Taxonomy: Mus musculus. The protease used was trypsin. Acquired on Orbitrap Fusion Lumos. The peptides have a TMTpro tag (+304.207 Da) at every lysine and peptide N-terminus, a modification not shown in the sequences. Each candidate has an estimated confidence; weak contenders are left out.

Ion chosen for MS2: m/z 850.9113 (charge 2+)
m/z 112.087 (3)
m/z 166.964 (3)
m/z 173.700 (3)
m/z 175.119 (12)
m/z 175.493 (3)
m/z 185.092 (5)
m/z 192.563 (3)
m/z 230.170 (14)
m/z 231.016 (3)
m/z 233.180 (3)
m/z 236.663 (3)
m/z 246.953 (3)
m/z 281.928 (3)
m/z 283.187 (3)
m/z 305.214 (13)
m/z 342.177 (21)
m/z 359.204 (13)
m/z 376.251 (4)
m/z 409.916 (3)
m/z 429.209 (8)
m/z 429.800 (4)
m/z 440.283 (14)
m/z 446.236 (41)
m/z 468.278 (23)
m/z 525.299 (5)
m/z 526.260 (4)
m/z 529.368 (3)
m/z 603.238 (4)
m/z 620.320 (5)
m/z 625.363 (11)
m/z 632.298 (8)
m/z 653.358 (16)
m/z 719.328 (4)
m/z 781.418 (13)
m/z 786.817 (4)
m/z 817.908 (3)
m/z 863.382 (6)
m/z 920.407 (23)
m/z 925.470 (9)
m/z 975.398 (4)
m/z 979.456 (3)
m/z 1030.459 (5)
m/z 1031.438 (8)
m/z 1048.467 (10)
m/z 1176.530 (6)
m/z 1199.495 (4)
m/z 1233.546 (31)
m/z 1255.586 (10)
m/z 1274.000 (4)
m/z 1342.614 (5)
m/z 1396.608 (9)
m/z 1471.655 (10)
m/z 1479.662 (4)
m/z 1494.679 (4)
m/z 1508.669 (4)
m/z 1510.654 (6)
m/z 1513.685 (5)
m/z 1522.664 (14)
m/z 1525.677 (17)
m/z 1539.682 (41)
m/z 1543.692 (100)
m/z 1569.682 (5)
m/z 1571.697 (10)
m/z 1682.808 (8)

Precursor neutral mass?
The value is 1699.808 Da, the product of (m/z − 1.00728) and 2.

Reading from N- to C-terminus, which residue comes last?
Arginine (R).

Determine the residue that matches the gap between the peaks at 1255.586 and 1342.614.
The interval measures 87.028 and matches serine (S), residue mass 87.032.

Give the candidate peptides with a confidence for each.
1) YGQQGSGSGQ(+0.98)SPSR	very strong, 98%

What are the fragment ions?
mz,ion
175.119,y(1)
359.204,y(3)
446.236,y(4)
632.298,y(6)
719.328,y(7)
863.382,y(9)
920.407,y(10)
1048.467,y(11)
1176.530,y(12)
1233.546,y(13)
468.278,b(1)
525.299,b(2)
653.358,b(3)
781.418,b(4)
925.470,b(6)
1255.586,b(10)
1342.614,b(11)
342.177,y(3)-NH3
429.209,y(4)-NH3
1030.459,y(11)-H2O
1031.438,y(11)-NH3
440.283,a(1)
625.363,a(3)
185.092,internal-SP
112.087,imm(R-NH3)
305.214,whole tag